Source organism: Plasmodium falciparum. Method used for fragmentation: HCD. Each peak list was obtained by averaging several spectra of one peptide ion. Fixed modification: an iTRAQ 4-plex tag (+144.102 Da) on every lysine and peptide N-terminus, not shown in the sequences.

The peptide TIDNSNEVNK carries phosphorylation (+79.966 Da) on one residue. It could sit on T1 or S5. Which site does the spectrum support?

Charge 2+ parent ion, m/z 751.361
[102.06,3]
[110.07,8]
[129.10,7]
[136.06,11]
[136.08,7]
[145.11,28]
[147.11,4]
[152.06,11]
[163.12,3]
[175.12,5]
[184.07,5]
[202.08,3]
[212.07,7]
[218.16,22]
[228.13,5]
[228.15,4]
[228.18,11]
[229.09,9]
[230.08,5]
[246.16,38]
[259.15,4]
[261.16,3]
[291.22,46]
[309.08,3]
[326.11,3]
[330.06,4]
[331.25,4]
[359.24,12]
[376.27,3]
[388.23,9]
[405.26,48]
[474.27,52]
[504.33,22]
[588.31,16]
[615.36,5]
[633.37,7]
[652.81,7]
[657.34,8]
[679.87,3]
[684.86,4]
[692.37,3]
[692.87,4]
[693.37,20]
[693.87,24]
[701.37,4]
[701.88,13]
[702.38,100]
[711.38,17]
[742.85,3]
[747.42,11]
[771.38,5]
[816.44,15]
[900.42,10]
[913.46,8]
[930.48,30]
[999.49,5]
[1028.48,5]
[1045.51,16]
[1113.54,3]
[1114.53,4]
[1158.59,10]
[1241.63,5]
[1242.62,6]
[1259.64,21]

S5 fits b1 at 246.16, b3 at 474.27 and b4 at 588.31; the alternative, T1, fails to. The modification sits at S5, so the peptide is TIDNS(ph)NEVNK.

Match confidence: 99%
Annotation:
102.06 imm E
145.11 intact tag
202.08 int(DN-CO)
218.16 a1
230.08 int(DN)
246.16 b1
291.22 y1
331.25 a2
359.24 b2
388.23 y2-NH3
405.26 y2
474.27 b3
504.33 y3
588.31 b4
615.36 y4-H2O
633.37 y4
657.34 b5-H3PO4
702.38 prec-H3PO4^2+
742.85 prec-NH3^2+
747.42 y5
771.38 b6-H3PO4
816.44 y6-H3PO4
900.42 b7-H3PO4
930.48 y7-H3PO4
999.49 b8-H3PO4
1045.51 y8-H3PO4
1113.54 b9-H3PO4
1114.53 b9-H3PO4 M+1
1158.59 y9-H3PO4